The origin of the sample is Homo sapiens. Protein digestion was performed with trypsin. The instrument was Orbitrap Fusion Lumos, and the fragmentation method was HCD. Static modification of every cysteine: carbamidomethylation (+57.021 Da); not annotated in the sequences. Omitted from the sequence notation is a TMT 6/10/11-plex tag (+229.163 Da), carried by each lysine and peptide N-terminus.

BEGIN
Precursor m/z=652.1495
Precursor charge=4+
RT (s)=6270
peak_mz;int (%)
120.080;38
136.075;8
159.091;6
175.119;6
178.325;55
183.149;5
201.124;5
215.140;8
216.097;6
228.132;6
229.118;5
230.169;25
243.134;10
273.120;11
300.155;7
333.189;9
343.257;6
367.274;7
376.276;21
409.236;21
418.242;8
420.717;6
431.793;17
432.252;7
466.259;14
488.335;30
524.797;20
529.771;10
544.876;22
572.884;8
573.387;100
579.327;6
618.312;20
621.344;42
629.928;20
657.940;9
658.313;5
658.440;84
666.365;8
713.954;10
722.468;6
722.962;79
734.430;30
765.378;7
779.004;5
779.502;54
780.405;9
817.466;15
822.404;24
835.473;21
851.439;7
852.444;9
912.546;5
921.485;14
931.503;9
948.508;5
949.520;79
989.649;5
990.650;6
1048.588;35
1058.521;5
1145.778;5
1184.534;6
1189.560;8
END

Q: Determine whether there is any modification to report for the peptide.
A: None to report.

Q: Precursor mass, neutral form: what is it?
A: Neutral mass = 4 × (m/z − 1.00728) = 2604.569 Da.

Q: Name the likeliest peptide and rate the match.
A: IYDITNVLEGIGLIEKK (confidence 99%)

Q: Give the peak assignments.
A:
m/z 376.276: y1
m/z 367.274: y2^2+
m/z 431.793: y3^2+
m/z 488.335: y4^2+
m/z 544.876: y5^2+
m/z 573.387: y6^2+
m/z 629.928: y7^2+
m/z 658.440: y8^2+
m/z 722.962: y9^2+
m/z 779.502: y10^2+
m/z 343.257: b1
m/z 621.344: b3
m/z 734.430: b4
m/z 835.473: b5
m/z 949.520: b6
m/z 1048.588: b7
m/z 713.954: y9-18^2+
m/z 817.466: b5-18
m/z 931.503: b6-18
m/z 201.124: DI-28 internal
m/z 215.140: IT internal
m/z 216.097: TN internal
m/z 229.118: DI internal
m/z 243.134: LE internal
m/z 300.155: LEG internal
m/z 136.075: immonium Y
m/z 230.169: cleaved tag

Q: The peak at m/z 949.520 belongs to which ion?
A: The m/z 949.520 peak is b6, meaning the first 6 residues (IYDITN), charge 1+.

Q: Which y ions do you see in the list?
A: y1, y2, y3, y4, y5, y6, y7, y8, y9 and y10.

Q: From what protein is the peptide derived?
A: Transcription factor E2F4 (E2F4, Q16254), residues 58 to 74.